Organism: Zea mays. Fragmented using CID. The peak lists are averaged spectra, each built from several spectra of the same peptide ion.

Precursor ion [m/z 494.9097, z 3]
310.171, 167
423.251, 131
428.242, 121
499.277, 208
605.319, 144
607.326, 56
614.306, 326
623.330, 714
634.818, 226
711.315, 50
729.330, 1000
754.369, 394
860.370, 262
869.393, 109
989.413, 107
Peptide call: KGIEADDMEALYK (very strong, 99%)
Chemical formula: C64H103N15O23S
Calculated monoisotopic mass: 1481.7072 Da
Residues whose order the peaks leave open: K1-E4, Y12-K13
Interpreted peaks:
310.171, 167 "y2"
423.251, 131 "y3"
428.242, 121 "b4"
499.277, 208 "b5"
605.319, 144 "y5-H2O"
607.326, 56 "unknown"
614.306, 326 "b6"
623.330, 714 "y5"
634.818, 226 "unknown"
711.315, 50 "b7-H2O"
729.330, 1000 "b7"
754.369, 394 "y6"
860.370, 262 "b8"
869.393, 109 "y7"
989.413, 107 "b9"